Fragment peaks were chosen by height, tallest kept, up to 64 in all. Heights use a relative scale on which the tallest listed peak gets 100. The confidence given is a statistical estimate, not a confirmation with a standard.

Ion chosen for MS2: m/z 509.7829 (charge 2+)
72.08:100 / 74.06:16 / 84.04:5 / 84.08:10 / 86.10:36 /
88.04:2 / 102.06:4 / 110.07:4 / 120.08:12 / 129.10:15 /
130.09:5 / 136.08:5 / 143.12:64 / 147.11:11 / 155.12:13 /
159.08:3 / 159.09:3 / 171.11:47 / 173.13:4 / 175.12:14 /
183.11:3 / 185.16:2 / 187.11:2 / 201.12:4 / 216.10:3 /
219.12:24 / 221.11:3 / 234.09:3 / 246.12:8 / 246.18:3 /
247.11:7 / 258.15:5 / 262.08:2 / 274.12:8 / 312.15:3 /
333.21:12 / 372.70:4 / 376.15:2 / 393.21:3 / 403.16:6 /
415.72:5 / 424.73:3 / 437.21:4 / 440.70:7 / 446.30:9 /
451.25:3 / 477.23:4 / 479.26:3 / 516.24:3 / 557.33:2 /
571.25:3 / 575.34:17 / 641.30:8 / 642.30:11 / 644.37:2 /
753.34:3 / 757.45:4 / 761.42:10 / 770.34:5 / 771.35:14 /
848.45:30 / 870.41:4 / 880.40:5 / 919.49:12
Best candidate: VASWELSVK
How sure: firm
Modified residues: none
Theoretical neutral mass: 1017.5495 Da
Precursor error: +1.7 ppm
Cleavages seen: 8 of 8
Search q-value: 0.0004
Termini: one end was not made by the enzyme
Ion assignments:
72.08: V immonium
84.04: E-18 immonium
84.08: K-17 immonium
86.10: L/I immonium
102.06: E immonium
129.10: y1-18
130.09: y1-17
143.12: a2
147.11: y1
159.08: AS internal
159.09: W immonium
171.11: b2
173.13: LS-28 internal
183.11: LS-18 internal
187.11: SV internal
201.12: LS internal
246.12: SW-28 internal
246.18: y2
258.15: b3
274.12: SW internal
333.21: y3
372.70: y6-17(2+)
403.16: SWE internal
415.72: y7-18(2+)
424.73: y7(2+)
446.30: y4
451.25: y8-18(2+)
516.24: SWEL internal
557.33: y5-18
575.34: y5
761.42: y6
848.45: y7
919.49: y8

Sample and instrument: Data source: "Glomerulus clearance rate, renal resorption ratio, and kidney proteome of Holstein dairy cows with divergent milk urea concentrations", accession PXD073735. The biological material was derived from Bos taurus. Experimental condition: strain: German Holstein; material: kidney cortex and medulla; medium: total mixed ration, 15% crude protein. Enzyme used for proteolysis: trypsin. MS used: Q Exactive HF.